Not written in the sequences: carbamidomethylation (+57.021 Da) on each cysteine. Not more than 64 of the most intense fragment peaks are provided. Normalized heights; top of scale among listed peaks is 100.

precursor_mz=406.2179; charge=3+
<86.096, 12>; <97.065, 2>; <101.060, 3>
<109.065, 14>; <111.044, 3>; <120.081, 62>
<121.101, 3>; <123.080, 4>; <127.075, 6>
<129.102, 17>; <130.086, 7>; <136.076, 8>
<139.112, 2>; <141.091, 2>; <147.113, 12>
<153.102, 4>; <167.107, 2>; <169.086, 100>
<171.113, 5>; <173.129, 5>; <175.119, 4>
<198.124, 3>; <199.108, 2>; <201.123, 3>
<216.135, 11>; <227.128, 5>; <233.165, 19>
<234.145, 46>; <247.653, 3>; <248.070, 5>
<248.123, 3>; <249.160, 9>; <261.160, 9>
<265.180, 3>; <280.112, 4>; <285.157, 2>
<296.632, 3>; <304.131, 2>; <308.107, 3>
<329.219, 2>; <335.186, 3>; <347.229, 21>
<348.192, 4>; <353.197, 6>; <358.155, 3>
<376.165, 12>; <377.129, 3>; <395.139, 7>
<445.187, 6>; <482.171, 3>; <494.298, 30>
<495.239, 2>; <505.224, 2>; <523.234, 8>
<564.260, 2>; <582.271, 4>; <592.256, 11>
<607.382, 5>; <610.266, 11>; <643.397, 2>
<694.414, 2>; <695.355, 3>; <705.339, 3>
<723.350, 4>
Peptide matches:
- KSCFSIFLSK: near certain
Theoretical neutral mass: 1215.6322 Da
Error: -0.3 ppm
Bond coverage: 8 of 9
Precursor neutral mass: 1215.632 Da
Order not shown by the fragments: K1-S2
Interpreted peaks:
<86.096, 12> imm(L/I); <97.065, 2> unassigned; <101.060, 3> unassigned
<109.065, 14> y2-NH3++; <111.044, 3> unassigned; <120.081, 62> imm(F)
<121.101, 3> unassigned; <123.080, 4> unassigned; <127.075, 6> unassigned
<129.102, 17> y1-H2O; <130.086, 7> y1-NH3; <136.076, 8> unassigned
<139.112, 2> unassigned; <141.091, 2> unassigned; <147.113, 12> y1
<153.102, 4> unassigned; <167.107, 2> unassigned; <169.086, 100> unassigned
<171.113, 5> unassigned; <173.129, 5> internal SI-CO; <175.119, 4> unassigned
<198.124, 3> b2-H2O; <199.108, 2> b2-NH3; <201.123, 3> internal SI
<216.135, 11> b2; <227.128, 5> unassigned; <233.165, 19> internal IF-CO
<234.145, 46> y2; <247.653, 3> y4++; <248.070, 5> internal SC
<248.123, 3> unassigned; <249.160, 9> unassigned; <261.160, 9> internal IF
<265.180, 3> unassigned; <280.112, 4> internal CF-CO; <285.157, 2> unassigned
<296.632, 3> b5-H2O++; <304.131, 2> unassigned; <308.107, 3> internal CF
<329.219, 2> y3-H2O; <335.186, 3> unassigned; <347.229, 21> y3
<348.192, 4> internal FSI; <353.197, 6> unassigned; <358.155, 3> b3-H2O
<376.165, 12> b3; <377.129, 3> internal SCF-H2O; <395.139, 7> internal SCF
<445.187, 6> unassigned; <482.171, 3> internal SCFS; <494.298, 30> y4
<495.239, 2> a4; <505.224, 2> b4-H2O; <523.234, 8> b4
<564.260, 2> unassigned; <582.271, 4> a5; <592.256, 11> b5-H2O
<607.382, 5> y5; <610.266, 11> b5; <643.397, 2> unassigned
<694.414, 2> y6; <695.355, 3> a6; <705.339, 3> b6-H2O
<723.350, 4> b6

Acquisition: The sample under study is from Lathyrus oleraceus. Pea chloroplasts were lysed, and membranes were separated on discontinuous then continuous sucrose gradients. Fractions were TCA-precipitated, gel-loaded and digested in-gel with trypsin. Peptides were run by nano-LC-MS/MS on a CSH C18 column with an Orbitrap Eclipse and searched with Mascot. Experimental condition: material: chloroplast membrane fraction; extract: sucrose gradient membrane fraction, in-gel tryptic digest. The enzyme used for digestion was trypsin. The measurements were made on Orbitrap Eclipse.